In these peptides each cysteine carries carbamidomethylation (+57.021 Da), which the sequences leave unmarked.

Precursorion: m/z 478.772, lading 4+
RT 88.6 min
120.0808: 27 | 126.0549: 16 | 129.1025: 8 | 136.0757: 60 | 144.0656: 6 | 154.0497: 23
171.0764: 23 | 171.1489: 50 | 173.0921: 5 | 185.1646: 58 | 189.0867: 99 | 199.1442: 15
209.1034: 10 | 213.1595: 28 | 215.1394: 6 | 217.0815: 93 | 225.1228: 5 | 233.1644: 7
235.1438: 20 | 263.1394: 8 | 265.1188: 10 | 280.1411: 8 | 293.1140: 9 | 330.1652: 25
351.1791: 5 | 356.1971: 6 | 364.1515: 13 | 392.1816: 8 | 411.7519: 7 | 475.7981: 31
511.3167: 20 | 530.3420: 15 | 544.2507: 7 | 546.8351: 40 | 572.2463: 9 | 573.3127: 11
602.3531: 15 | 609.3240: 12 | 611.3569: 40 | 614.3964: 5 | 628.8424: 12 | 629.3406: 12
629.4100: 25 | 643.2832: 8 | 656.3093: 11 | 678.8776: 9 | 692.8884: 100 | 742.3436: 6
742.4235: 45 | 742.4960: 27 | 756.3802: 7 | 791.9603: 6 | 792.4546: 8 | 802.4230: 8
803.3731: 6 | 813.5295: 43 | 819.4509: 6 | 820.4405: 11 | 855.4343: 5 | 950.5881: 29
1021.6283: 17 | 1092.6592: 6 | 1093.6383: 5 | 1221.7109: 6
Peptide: SEIVVYEAAHAIVNLRK
Match probability: 0.99
Mods: none; Molecular formula: C86H142N24O25; Theoretical neutral mass: 1911.0578 Da; Explained intensity: 78%; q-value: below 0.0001; Source protein: Coatomer subunit gamma (LOC113493971, A0A7E5VHV3); Residues: 260-276; Observed mass: 1911.059 Da
Interpreted peaks:
120.0808: 27 n/a | 126.0549: 16 n/a | 129.1025: 8 y1-H2O | 136.0757: 60 imm(Y) | 144.0656: 6 n/a | 154.0497: 23 n/a
171.0764: 23 n/a | 171.1489: 50 VV-CO internal | 173.0921: 5 n/a | 185.1646: 58 IV-CO internal | 189.0867: 99 a2 | 199.1442: 15 VV internal
209.1034: 10 AH internal | 213.1595: 28 IV internal | 215.1394: 6 n/a | 217.0815: 93 b2 | 225.1228: 5 n/a | 233.1644: 7 n/a
235.1438: 20 VY-CO internal | 263.1394: 8 VY internal | 265.1188: 10 YE-CO internal | 280.1411: 8 AAH internal | 293.1140: 9 YE internal | 330.1652: 25 b3
351.1791: 5 AAHA internal | 356.1971: 6 n/a | 364.1515: 13 YEA internal | 392.1816: 8 VYE internal | 411.7519: 7 n/a | 475.7981: 31 y8++
511.3167: 20 y9++ | 530.3420: 15 y4 | 544.2507: 7 n/a | 546.8351: 40 y10++ | 572.2463: 9 n/a | 573.3127: 11 n/a
602.3531: 15 y11-H2O++ | 609.3240: 12 n/a | 611.3569: 40 y11++ | 614.3964: 5 n/a | 628.8424: 12 n/a | 629.3406: 12 n/a
629.4100: 25 y5 | 643.2832: 8 n/a | 656.3093: 11 n/a | 678.8776: 9 n/a | 692.8884: 100 y12++ | 742.3436: 6 n/a
742.4235: 45 y13++ | 742.4960: 27 y6 | 756.3802: 7 n/a | 791.9603: 6 y14++ | 792.4546: 8 n/a | 802.4230: 8 n/a
803.3731: 6 n/a | 813.5295: 43 y7 | 819.4509: 6 n/a | 820.4405: 11 n/a | 855.4343: 5 n/a | 950.5881: 29 y8
1021.6283: 17 y9 | 1092.6592: 6 y10 | 1093.6383: 5 n/a | 1221.7109: 6 y11

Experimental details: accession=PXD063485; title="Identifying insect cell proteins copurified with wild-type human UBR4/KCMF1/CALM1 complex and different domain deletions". The specimen is from Trichoplusia ni. Digest: trypsin. These are HCD spectra acquired on Orbitrap Exploris 480.